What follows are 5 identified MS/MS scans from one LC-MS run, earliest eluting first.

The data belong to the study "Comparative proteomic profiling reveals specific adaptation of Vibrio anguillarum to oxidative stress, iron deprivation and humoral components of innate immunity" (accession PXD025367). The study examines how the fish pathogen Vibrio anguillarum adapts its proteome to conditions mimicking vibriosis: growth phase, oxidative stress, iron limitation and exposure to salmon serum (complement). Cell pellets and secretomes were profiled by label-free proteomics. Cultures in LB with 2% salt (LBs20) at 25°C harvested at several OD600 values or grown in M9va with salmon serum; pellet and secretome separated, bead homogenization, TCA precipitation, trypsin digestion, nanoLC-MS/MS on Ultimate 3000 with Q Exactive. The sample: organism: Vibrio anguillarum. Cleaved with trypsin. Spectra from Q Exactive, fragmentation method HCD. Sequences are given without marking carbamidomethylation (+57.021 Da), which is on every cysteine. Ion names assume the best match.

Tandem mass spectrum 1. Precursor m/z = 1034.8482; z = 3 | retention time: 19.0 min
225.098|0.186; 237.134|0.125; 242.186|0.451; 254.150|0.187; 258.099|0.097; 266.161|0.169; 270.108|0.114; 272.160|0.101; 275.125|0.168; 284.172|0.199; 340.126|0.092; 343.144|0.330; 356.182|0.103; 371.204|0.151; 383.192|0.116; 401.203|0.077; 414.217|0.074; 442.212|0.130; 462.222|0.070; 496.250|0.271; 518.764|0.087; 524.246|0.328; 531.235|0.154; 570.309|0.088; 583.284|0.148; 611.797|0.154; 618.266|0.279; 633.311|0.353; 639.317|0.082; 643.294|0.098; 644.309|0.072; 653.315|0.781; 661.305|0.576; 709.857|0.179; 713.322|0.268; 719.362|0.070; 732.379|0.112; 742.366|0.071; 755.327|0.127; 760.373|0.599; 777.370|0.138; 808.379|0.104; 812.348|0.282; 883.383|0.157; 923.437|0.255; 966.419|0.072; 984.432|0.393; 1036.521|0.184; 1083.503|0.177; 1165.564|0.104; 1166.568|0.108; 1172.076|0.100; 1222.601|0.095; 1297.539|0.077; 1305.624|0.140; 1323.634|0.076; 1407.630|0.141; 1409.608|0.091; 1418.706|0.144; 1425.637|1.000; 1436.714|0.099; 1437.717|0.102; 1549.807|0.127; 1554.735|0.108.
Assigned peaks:
225.098	internal-HS
237.134	internal-HV
242.186	internal-LK
254.150	b3-H2O
266.161	y2-H2O
272.160	b3
275.125	internal-HH
284.172	y2
340.126	internal-SDH
343.144	internal-PNM
371.204	y3
401.203	internal-LEGT
442.212	internal-PNMV
462.222	b8++
496.250	a5
518.764	b9++
524.246	b5
531.235	y4
583.284	b10++
611.797	b11++
618.266	y5
633.311	a6
643.294	b6-H2O
653.315	b12-H2O++
661.305	b6
709.857	b13-H2O++
713.322	y13++
732.379	a7
742.366	b7-H2O
755.327	y6
760.373	b7
777.370	y14++
812.348	y7
883.383	y8
923.437	b8
966.419	y9-H2O
984.432	y9
1036.521	b9
1083.503	y10
1165.564	b10
1166.568	b10 iso1
1172.076	y21++
1305.624	b12-H2O
1323.634	b12
1407.630	y13-H2O
1418.706	b13-H2O
1425.637	y13
1436.714	b13
1437.717	b13 iso1
1549.807	b14
Candidate: ALSDHHVYLEGTLLKPNMVTAGHSCSHK, probability 99%

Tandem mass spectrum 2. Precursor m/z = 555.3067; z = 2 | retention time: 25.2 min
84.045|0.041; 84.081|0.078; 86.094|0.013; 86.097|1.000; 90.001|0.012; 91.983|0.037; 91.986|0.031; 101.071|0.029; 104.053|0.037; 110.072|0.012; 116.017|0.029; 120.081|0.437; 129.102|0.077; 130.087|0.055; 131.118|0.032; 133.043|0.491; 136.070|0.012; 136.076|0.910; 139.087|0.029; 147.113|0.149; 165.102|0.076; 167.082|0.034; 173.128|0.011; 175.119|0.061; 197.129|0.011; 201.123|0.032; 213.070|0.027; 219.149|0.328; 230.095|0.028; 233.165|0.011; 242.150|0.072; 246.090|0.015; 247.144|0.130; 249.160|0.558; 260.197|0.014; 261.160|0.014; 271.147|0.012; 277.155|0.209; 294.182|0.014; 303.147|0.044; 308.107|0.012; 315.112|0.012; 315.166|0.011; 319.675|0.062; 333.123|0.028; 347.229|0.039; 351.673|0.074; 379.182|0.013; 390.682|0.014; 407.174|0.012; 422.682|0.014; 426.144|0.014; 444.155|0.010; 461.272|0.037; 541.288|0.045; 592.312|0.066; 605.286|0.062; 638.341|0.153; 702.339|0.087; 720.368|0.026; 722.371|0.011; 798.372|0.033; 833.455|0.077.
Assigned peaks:
84.045	Q-NH3 immonium
84.081	K-NH3 immonium
86.097	L/I immonium
101.071	Q immonium
104.053	M immonium
129.102	y1-H2O
130.087	y1-NH3
136.076	Y immonium
147.113	y1
173.128	internal-SL-CO
201.123	internal-SL
242.150	internal-LQ
246.090	internal-MN
249.160	a2
260.197	y2
277.155	b2
315.112	internal-MNS-H2O
315.166	internal-NSL
333.123	internal-MNS
347.229	y3
461.272	y4
592.312	y5
720.368	y6
833.455	y7
Candidate: LYLQMNSLK, probability 99%

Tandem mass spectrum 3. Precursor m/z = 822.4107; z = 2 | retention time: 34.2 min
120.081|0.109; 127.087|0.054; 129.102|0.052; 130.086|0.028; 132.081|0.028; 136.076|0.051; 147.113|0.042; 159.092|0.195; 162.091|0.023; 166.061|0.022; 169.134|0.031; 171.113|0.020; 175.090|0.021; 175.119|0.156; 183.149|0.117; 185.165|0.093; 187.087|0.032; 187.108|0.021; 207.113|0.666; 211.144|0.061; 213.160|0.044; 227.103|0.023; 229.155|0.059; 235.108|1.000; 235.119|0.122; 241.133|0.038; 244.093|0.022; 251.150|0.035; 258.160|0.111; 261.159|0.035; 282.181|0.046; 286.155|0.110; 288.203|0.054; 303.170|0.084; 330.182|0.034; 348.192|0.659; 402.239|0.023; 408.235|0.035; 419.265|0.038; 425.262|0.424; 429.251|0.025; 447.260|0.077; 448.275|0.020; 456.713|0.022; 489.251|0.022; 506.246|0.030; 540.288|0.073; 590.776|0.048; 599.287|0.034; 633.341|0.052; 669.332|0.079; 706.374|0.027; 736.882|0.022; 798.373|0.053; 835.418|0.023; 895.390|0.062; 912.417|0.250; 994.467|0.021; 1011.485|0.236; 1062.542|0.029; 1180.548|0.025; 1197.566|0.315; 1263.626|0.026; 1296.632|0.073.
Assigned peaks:
120.081	F immonium
159.092	W immonium
175.119	y1
185.165	internal-LV-CO
207.113	a2
213.160	internal-LV
235.108	b2
244.093	internal-NE
251.150	internal-HL
258.160	internal-VW-CO
261.159	internal-FL
286.155	internal-VW
288.203	y2
330.182	b3-H2O
348.192	b3
408.235	y3-NH3
419.265	a4
425.262	y3
429.251	b4-H2O
447.260	b4
456.713	y7++
506.246	y8++
540.288	y4
590.776	y9-NH3++
599.287	y9++
633.341	b5
669.332	y5
798.373	y6
895.390	y7-NH3
912.417	y7
994.467	y8-NH3
1011.485	y8
1180.548	y9-NH3
1197.566	y9
1296.632	y10
Candidate: SFLVWVNEEDHLR, probability 99%

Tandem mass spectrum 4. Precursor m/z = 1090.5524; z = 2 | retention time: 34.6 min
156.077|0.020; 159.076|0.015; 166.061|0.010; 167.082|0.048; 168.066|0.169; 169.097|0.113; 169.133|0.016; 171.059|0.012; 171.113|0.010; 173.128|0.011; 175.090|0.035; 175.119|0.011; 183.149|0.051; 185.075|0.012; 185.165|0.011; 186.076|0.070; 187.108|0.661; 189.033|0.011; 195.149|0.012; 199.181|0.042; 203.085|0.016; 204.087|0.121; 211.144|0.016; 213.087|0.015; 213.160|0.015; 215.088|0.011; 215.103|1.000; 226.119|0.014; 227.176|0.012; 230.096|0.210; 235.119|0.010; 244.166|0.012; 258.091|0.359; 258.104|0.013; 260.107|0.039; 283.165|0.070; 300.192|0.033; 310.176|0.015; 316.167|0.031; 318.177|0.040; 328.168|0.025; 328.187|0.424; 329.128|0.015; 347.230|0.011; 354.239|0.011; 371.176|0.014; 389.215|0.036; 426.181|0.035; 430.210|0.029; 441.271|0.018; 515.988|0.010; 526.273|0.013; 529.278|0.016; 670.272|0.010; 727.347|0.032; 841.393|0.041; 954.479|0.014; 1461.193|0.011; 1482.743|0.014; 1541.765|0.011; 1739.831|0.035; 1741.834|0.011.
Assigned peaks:
169.097	internal-PA
183.149	internal-LP-CO
185.165	internal-VI-CO
187.108	a2
199.181	internal-IL-CO
211.144	internal-LP
213.160	internal-VI
215.103	b2
227.176	internal-IL
230.096	internal-PC-CO
258.091	internal-PC
300.192	a3
310.176	b3-H2O
316.167	internal-PAF
318.177	y3
328.187	b3
329.128	internal-CPA
371.176	internal-LPC
389.215	y4
426.181	internal-PCPA
430.210	internal-PAFN
441.271	b4
526.273	y5
529.278	internal-PAFNV
727.347	y8
841.393	y9
954.479	y10
1482.743	y15
1739.831	y17
Candidate: DVILPCPAFNVINGGSHAGNK, probability 99%

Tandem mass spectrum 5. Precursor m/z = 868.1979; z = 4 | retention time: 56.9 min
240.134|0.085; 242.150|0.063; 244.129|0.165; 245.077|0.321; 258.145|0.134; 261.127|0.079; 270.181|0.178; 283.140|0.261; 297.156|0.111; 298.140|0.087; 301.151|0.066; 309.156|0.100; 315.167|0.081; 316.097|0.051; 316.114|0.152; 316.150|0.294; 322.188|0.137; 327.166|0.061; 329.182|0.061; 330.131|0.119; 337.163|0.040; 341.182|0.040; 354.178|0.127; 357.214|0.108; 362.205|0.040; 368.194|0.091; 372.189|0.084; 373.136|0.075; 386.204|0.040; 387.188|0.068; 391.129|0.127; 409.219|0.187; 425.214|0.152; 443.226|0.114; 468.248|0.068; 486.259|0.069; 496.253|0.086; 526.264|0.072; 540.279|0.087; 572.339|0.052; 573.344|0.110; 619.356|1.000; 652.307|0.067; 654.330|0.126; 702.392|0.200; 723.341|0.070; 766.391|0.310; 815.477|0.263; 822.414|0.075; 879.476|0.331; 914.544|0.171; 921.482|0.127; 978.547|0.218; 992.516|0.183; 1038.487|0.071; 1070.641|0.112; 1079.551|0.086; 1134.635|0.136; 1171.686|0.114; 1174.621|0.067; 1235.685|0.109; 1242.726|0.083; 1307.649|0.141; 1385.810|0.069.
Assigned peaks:
240.134	internal-AVS-H2O
244.129	internal-ATA
245.077	internal-DE
258.145	internal-AVS
261.127	internal-LM[Oxidation]
270.181	b3
298.140	internal-VSE-H2O
301.151	internal-AGAT
315.167	internal-ATAA
316.114	internal-DEA
316.150	internal-VSE
322.188	y2
329.182	internal-ATGV
330.131	internal-DVD
337.163	internal-AHQ
357.214	b4
373.136	internal-DEAG
387.188	internal-AVSE
409.219	y3
468.248	b5-H2O
486.259	b5
540.279	b11++
619.356	y5
654.330	b13++
702.392	y6-CH4SO
766.391	y6
815.477	y7-CH4SO
879.476	y7
914.544	y8-CH4SO
921.482	b9
978.547	y8
992.516	b10
1070.641	y10-CH4SO
1079.551	b11
1134.635	y10
1171.686	y11-CH4SO
1174.621	b12-H2O
1235.685	y11
1242.726	y12-CH4SO
1307.649	b13
Candidate: VAVSEVAHQASLDVDEAGATAAAATGVVLM[Oxidation]PLSFR, probability 90%